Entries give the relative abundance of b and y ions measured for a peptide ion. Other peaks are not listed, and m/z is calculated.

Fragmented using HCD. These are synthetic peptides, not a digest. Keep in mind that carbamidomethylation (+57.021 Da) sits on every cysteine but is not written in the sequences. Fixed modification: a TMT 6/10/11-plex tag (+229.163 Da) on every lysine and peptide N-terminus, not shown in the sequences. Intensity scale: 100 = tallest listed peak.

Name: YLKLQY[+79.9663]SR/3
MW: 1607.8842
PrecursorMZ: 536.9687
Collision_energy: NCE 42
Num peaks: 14
175.119 100 y1
262.151 14 y2
393.234 48 b1
432.291 70 b3²⁺
488.833 38 b4²⁺
505.181 15 y3
506.318 22 b2
552.294 13 y6²⁺
552.863 62 b5²⁺
608.836 17 y7²⁺
633.239 12 y4
674.378 8 b6²⁺
746.323 24 y5
1216.665 11 y7

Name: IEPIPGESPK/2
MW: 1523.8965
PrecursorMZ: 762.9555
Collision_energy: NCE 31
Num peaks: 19
343.254 36 b1
376.276 6 y1
422.242 13 y6²⁺
472.297 90 b2
473.328 38 y2
527.311 1 y8²⁺
560.361 27 y3
569.350 10 b3
591.832 4 y9²⁺
682.434 65 b4
689.403 4 y4
746.425 5 y5
836.508 3 b6
843.477 100 y6
956.561 4 y7
965.551 16 b7
1052.583 13 b8
1053.614 57 y8
1182.657 16 y9

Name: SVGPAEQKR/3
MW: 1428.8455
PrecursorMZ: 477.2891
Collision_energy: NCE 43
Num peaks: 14
175.119 74 y1
317.202 23 b1
330.721 23 y3²⁺
416.271 20 b2
473.292 100 b3
479.288 16 y6²⁺
507.798 26 y7²⁺
557.333 17 y8²⁺
570.345 5 b4
628.374 20 b8²⁺
641.382 27 b5
770.425 16 b6
898.483 5 b7
1014.589 10 y7

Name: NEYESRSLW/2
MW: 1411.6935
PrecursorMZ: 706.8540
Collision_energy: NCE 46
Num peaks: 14
205.097 20 y1
318.181 5 y2
344.213 46 b1
473.256 100 b2
504.751 6 b6²⁺
548.267 2 b7²⁺
561.314 4 y4
636.319 40 b3
648.346 17 y5
765.362 33 b4
777.389 2 y6
852.394 11 b5
940.452 5 y7
1069.495 8 y8

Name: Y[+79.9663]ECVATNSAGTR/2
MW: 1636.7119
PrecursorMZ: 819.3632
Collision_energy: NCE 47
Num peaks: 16
175.119 100 y1
276.167 12 y2
333.188 25 y3
404.225 22 y4
473.200 62 b1
491.257 24 y5
602.242 58 b2
605.300 18 y6
706.348 13 y7
762.273 99 b3
777.385 22 y8
861.342 44 b4
876.453 10 y9
932.379 29 b5
1036.484 12 y10
1165.527 8 y11

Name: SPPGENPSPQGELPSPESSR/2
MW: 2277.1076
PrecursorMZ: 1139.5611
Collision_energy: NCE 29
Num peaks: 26
175.119 2 y1
317.202 21 b1
349.183 5 y3
568.329 1 b4
575.278 5 y5
662.310 1 y6
697.372 7 b5
759.363 14 y7
811.415 10 b6
872.447 9 y8
932.937 3 y18²⁺
981.464 100 y19²⁺
995.500 8 b8
1058.511 4 y10
1220.611 2 b10
1283.623 11 y12
1370.655 2 y13
1406.675 5 b12
1467.707 14 y14
1519.759 7 b13
1581.750 6 y15
1703.844 2 b15
1710.793 1 y16
1767.814 2 y17
1864.867 4 y18
1961.920 10 y19

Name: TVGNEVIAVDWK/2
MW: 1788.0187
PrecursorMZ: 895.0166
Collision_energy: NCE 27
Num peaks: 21
331.218 16 b1
376.276 16 y1
430.286 19 b2
487.308 5 b3
562.355 100 y2
601.351 5 b4
677.382 18 y3
730.393 14 b5
776.450 7 y4
829.462 15 b6
847.488 14 y5
942.546 12 b7
960.572 8 y6
1013.583 6 b8
1059.640 5 y7
1112.651 6 b9
1188.683 1 y8
1227.678 24 b10
1302.725 1 y9
1359.747 4 y10
1458.815 2 y11

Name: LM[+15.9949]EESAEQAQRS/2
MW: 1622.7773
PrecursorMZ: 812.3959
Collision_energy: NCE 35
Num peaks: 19
262.151 11 y2
343.254 100 b1
390.210 11 y3
461.247 17 y4
490.290 11 b2
589.305 61 y5
619.332 11 b3
718.348 11 y6
748.375 22 b4
759.875 22 b11²⁺
789.385 17 y7
835.407 11 b5
876.417 44 y8
906.444 11 b6
1005.460 28 y9
1035.487 17 b7
1134.502 22 y10
1163.545 11 b8
1281.538 6 y11

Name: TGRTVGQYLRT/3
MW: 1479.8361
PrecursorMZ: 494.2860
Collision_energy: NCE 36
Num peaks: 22
120.066 11 y1
272.674 35 b3²⁺
276.167 8 y2
323.198 12 b4²⁺
331.218 7 b1
372.732 5 b5²⁺
388.239 8 b2
389.251 15 y3
401.243 11 b6²⁺
465.272 86 b7²⁺
546.804 100 b8²⁺
547.309 47 y9²⁺
552.314 30 y4
575.820 16 y10²⁺
603.346 47 b9²⁺
680.373 13 y5
737.394 71 y6
836.462 20 y7
929.537 3 b7
937.510 14 y8
1092.600 5 b8
1093.611 2 y9

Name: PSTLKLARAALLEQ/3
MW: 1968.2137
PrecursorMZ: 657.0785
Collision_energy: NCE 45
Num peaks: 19
147.076 100 y1
276.119 10 y2
389.203 5 y3
414.255 25 b2
493.326 95 b5²⁺
515.303 36 b3
549.868 52 b6²⁺
585.387 52 b7²⁺
628.387 19 b4
663.437 21 b8²⁺
671.424 11 y10²⁺
698.956 36 b9²⁺
734.474 36 b10²⁺
791.016 27 b11²⁺
871.500 16 y8
984.584 13 y9
1341.842 8 y10
1396.904 10 b9
1643.005 8 y13

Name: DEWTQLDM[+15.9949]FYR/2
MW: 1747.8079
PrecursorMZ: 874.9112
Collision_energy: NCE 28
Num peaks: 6
175.119 33 y1
345.197 67 b1
474.240 67 b2
632.286 100 y4
660.319 33 b3
1117.536 100 b7